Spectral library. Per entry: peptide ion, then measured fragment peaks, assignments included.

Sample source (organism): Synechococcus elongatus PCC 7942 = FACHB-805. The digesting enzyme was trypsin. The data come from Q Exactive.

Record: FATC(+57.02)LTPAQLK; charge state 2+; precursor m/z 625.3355
1) 101.07 [11] = immonium Q
2) 119.08 [23]
3) 120.08 [100] = immonium F
4) 129.10 [14] = y1-H2O
5) 130.09 [8] = y1-NH3
6) 133.04 [9] = immonium C(cam)
7) 136.08 [23]
8) 147.11 [14] = y1
9) 169.10 [5] = internal PA
10) 173.09 [6] = internal AT
11) 191.12 [43] = a2
12) 193.10 [7]
13) 197.13 [9] = internal LT-H2O
14) 201.12 [5]
15) 215.14 [25] = internal LT
16) 219.11 [36] = b2
17) 229.12 [7]
18) 234.09 [6] = internal TC(+57.02)-CO
19) 246.13 [9] = internal C(+57.02)L-CO
20) 260.20 [9] = y2
21) 262.09 [19] = internal TC(+57.02)
22) 274.12 [6] = internal C(+57.02)L
23) 284.16 [6]
24) 297.16 [33] = internal PAQ
25) 310.18 [6]
26) 357.16 [5] = internal TC(+57.02)L-H2O
27) 370.24 [6] = y3-H2O
28) 371.23 [8] = y3-NH3
29) 375.17 [11] = internal TC(+57.02)L
30) 388.25 [5] = y3
31) 398.20 [5] = internal TPAQ
32) 410.24 [9] = internal PAQL
33) 459.29 [6] = y4
34) 556.35 [55] = y5
35) 642.32 [8]
36) 657.39 [28] = y6
37) 770.48 [15] = y7
38) 930.51 [9] = y8
39) 945.44 [5]
40) 1031.55 [6] = y9
Chance of being right: 0.99

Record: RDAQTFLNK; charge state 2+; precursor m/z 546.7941
1) 110.07 [7]
2) 120.08 [82] = immonium F
3) 129.10 [100] = y1-H2O
4) 130.09 [35] = y1-NH3
5) 136.08 [3]
6) 147.11 [35] = y1
7) 184.11 [6]
8) 198.12 [3]
9) 200.14 [10]
10) 209.09 [18]
11) 226.12 [28]
12) 227.10 [5]
13) 243.15 [7] = y2-H2O
14) 244.13 [22] = y2-NH3
15) 244.17 [12]
16) 261.16 [39] = y2
17) 272.12 [7]
18) 272.13 [6] = b2
19) 277.64 [13] = b5-H2O++
20) 286.64 [6] = b5++
21) 343.17 [5] = b3
22) 374.24 [7] = y3
23) 454.20 [3] = b4-NH3
24) 471.23 [16] = b4
25) 528.25 [4]
26) 538.28 [6] = precursor-NH3++
27) 544.28 [11] = a5
28) 554.27 [20] = b5-H2O
29) 572.28 [43] = b5
30) 674.32 [6]
31) 675.32 [7]
32) 691.35 [33] = a6
33) 719.35 [57] = b6
34) 804.43 [45] = a7
35) 832.43 [25] = b7
36) 875.47 [5]
37) 918.47 [6] = y8-H2O
38) 946.47 [15] = b8
39) 947.46 [17]
Chance of being right: 0.99

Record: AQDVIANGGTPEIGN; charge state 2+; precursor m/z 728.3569
1) 101.07 [9] = immonium Q
2) 110.07 [11]
3) 127.05 [11]
4) 133.06 [99] = y1
5) 171.11 [14] = internal IG
6) 173.06 [98] = y2-NH3
7) 183.08 [19] = b2-NH3
8) 185.16 [13] = internal VI-CO
9) 187.11 [12] = internal DV-CO
10) 190.08 [79] = y2
11) 199.11 [34] = internal TP
12) 199.18 [7]
13) 200.10 [64] = b2
14) 213.16 [16] = internal VI
15) 215.10 [12] = internal DV
16) 215.14 [8]
17) 227.10 [98] = internal PE
18) 244.09 [23] = internal QD
19) 298.10 [16] = b3-NH3
20) 303.17 [39] = y3
21) 312.19 [12]
22) 315.13 [100] = b3
23) 328.15 [10] = internal TPE
24) 328.19 [15] = internal DVI
25) 340.19 [36] = internal PEI
26) 343.16 [14] = internal QDV
27) 366.14 [7]
28) 383.17 [8]
29) 384.15 [8]
30) 386.20 [31] = a4
31) 397.21 [15] = internal PEIG
32) 399.22 [9] = internal DVIA
33) 414.20 [47] = b4
34) 428.21 [9]
35) 439.22 [10]
36) 485.23 [8]
37) 511.25 [10] = y5-H2O
38) 512.23 [11] = y5-NH3
39) 527.28 [14] = b5
40) 529.26 [68] = y5
Chance of being right: 0.99

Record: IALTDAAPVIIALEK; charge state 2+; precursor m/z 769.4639
1) 120.08 [12]
2) 129.10 [7] = y1-H2O
3) 136.08 [9]
4) 147.11 [7] = y1
5) 157.13 [54] = a2
6) 159.09 [9]
7) 169.13 [18] = internal PV-CO
8) 183.15 [8]
9) 185.13 [100] = b2
10) 187.14 [9] = internal LT-CO
11) 197.13 [32] = internal PV
12) 201.12 [18]
13) 211.14 [8]
14) 215.14 [17] = internal LT
15) 217.08 [11] = internal TD
16) 253.19 [8]
17) 258.11 [9] = internal DAA
18) 268.16 [10] = internal APV
19) 276.15 [9] = y2
20) 286.18 [7] = internal ALT
21) 288.12 [21] = internal TDA
22) 298.21 [14] = b3
23) 310.21 [29] = internal PVI
24) 312.16 [9] = internal LTD-H2O
25) 330.17 [9] = internal LTD
26) 359.16 [14] = internal TDAA
27) 381.25 [14] = b4-H2O
28) 401.20 [10] = internal ALTD
29) 423.30 [12] = internal PVII
30) 454.23 [12]
31) 460.28 [19] = y4
32) 472.24 [9]
33) 494.33 [24] = internal PVIIA
34) 573.36 [13] = y5
35) 686.44 [11] = y6
36) 882.56 [44] = y8
37) 953.60 [11] = y9
38) 1024.64 [8] = y10
39) 1139.67 [13] = y11
40) 1240.71 [15] = y12
Chance of being right: 0.99

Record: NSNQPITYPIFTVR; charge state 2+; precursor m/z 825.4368
1) 101.07 [6] = immonium Q
2) 115.05 [7]
3) 120.08 [8] = immonium F
4) 132.08 [11]
5) 157.06 [6]
6) 166.05 [7]
7) 174.09 [14] = a2
8) 175.12 [16] = y1
9) 183.15 [15] = internal PI-CO
10) 184.07 [7] = b2-H2O
11) 185.06 [7] = b2-NH3
12) 202.08 [45] = b2
13) 211.14 [10] = internal PI
14) 216.10 [7]
15) 226.08 [9]
16) 243.11 [12] = internal NQ
17) 281.09 [8]
18) 287.13 [10]
19) 298.12 [7] = b3-H2O
20) 299.10 [11] = b3-NH3
21) 312.19 [6] = internal PIT
22) 313.11 [4]
23) 316.13 [22] = b3
24) 330.14 [5] = internal SNQ
25) 333.15 [16]
26) 340.13 [7]
27) 375.23 [7] = y3
28) 410.13 [4]
29) 427.16 [9] = b4-NH3
30) 444.18 [15] = b4
31) 522.30 [5] = y4
32) 658.87 [6] = y11-H2O++
33) 732.44 [42] = y6
34) 895.50 [17] = y7
35) 996.55 [32] = y8
36) 1109.63 [11] = y9
37) 1162.66 [5]
38) 1206.69 [100] = y10
39) 1317.72 [5] = y11-NH3
40) 1334.75 [5] = y11
Chance of being right: 0.99